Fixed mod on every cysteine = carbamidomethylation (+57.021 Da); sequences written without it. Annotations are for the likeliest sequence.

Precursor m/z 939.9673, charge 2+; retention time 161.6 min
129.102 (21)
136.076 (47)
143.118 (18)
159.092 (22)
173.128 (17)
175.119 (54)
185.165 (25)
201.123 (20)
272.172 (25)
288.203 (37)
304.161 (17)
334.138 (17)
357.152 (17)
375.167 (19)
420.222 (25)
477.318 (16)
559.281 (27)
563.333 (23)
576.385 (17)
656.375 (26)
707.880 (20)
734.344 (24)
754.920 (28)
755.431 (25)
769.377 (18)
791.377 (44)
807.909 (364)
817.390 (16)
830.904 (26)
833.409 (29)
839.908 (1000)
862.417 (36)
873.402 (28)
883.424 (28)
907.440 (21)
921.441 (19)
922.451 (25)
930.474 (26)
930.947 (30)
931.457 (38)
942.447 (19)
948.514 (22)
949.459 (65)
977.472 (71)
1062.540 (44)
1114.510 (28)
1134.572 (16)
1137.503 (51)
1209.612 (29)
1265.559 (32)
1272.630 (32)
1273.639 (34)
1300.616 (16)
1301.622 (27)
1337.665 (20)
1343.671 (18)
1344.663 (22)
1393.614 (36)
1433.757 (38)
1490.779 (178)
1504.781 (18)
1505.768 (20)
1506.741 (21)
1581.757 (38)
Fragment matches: 175.119 is y1 +R; 949.459 is y9; 1062.540 is y10 +L; 1209.612 is y11 +F; 1337.665 is y12 +Q; 1581.757 is y14 +PM[Oxidation]; 791.377 is y14^2; 839.908 is y15^2 +P; 883.424 is y16^2 +S; 201.123 is b2 +LS; 817.390 is b7; 930.474 is b8 +L; 734.344 is y13-NH3^2; 807.909 is y15-CH4SO^2; 830.904 is y15-H2O^2; 173.128 is a2; 931.457 is parent-NH3^2
Possible peptides:
1) LSPPM[Oxidation]QFLSGSVEESVR [99%]
Modifications: oxidation on M5 | Elemental formula: C81H131N21O28S | Error: +0.4 ppm | Residues whose order the peaks leave open: P4-M5, S9-V16
Probable co-eluting peptide: TSWLQQCPTMLDASSR (2+, m/z 940.93): 375.167 is b3; 420.222 is y4; 977.472 is y9; 1137.503 is y10; 1265.559 is y11; 1393.614 is y12

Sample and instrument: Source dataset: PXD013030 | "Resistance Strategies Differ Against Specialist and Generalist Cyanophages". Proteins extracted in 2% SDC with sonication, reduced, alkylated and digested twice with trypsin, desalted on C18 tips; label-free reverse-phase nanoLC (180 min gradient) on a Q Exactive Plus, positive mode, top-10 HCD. Sample details: organism: Synechococcus; treatment: uninfected. Proteolysis: trypsin. Which fragmentation method? HCD.